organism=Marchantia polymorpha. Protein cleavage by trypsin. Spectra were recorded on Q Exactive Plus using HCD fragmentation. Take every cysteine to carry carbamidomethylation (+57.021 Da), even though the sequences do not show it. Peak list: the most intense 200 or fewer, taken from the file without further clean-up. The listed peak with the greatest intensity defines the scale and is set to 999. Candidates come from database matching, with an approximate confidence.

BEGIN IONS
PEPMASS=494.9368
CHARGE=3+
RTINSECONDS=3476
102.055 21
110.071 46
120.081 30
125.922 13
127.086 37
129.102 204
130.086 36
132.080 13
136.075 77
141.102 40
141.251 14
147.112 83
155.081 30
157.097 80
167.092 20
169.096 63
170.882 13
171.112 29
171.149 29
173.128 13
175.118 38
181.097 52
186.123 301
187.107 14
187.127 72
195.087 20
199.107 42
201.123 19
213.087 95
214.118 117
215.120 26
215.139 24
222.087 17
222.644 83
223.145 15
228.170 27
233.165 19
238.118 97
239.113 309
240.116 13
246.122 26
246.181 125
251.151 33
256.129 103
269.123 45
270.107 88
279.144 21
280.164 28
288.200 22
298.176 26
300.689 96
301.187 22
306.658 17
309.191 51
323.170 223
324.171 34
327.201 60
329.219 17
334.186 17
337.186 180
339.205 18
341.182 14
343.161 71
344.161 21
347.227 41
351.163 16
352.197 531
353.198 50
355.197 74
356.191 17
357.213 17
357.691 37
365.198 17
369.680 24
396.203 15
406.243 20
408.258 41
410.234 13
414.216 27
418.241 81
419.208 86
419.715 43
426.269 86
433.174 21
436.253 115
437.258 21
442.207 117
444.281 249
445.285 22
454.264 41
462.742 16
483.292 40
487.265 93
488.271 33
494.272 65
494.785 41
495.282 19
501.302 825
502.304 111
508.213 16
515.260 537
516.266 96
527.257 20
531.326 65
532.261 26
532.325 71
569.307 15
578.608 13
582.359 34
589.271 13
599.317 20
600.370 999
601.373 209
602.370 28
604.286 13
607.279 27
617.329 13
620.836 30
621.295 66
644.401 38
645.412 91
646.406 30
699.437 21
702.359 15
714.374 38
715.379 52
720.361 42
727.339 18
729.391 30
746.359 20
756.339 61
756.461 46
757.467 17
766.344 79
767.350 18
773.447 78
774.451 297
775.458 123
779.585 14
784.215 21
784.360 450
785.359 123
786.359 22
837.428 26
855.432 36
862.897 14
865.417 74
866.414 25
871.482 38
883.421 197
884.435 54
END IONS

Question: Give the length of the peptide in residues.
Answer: 14 residues long.

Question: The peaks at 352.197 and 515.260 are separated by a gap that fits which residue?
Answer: Difference 163.063, in line with tyrosine (Y) (residue mass 163.063).

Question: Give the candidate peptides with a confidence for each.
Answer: THLYPDGVVGPTVK, probability 99%

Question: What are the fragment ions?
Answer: 110.07: imm. H, 127.09: int(GP-CO), 129.10: y1-H2O, 130.09: y1-NH3, 136.08: imm. Y, 147.11: y1, 155.08: int(GP), 157.10: int(GV), 171.11: int(PT-CO), 173.13: int(TV-CO), 181.10: int(PT-H2O), 199.11: int(PT), 201.12: int(TV), 213.09: int(PD), 222.64: y4^2+, 223.15: y4^2+ M+1, 228.17: y2-H2O, 238.12: int(GPT-H2O), 239.11: b2, 240.12: b2 M+1, 246.18: y2, 251.15: y5^2+, 256.13: int(GPT), 270.11: int(PDG), 280.16: int(PTV-H2O), 298.18: int(PTV), 300.69: y6^2+, 301.19: y6^2+ M+1, 306.66: b5^2+, 329.22: y3-H2O, 334.19: b3-H2O, 347.23: y3, 352.20: b3, 353.20: b3 M+1, 355.20: int(VGPT), 414.22: int(HLY), 426.27: y4-H2O, 433.17: int(YPDG), 444.28: y4, 445.29: y4 M+1, 483.29: y5-H2O, 487.27: a4, 488.27: a4 M+1, 501.30: y5, 502.30: y5 M+1, 515.26: b4, 516.27: b4 M+1, 582.36: y6-H2O, 600.37: y6, 601.37: y6 M+1, 602.37: y6 M+2, 699.44: y7, 727.34: b6, 756.46: y8, 757.47: y8 M+1, 766.34: b7-H2O, 767.35: b7-H2O M+1, 784.36: b7, 785.36: b7 M+1, 786.36: b7 M+2, 855.43: a8, 865.42: b8-H2O, 866.41: b8-H2O M+1, 871.48: y9, 883.42: b8

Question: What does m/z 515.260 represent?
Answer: The peak at m/z 515.260 is b4: the first 4 residues (THLY), charge 1+.

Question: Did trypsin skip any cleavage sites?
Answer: None.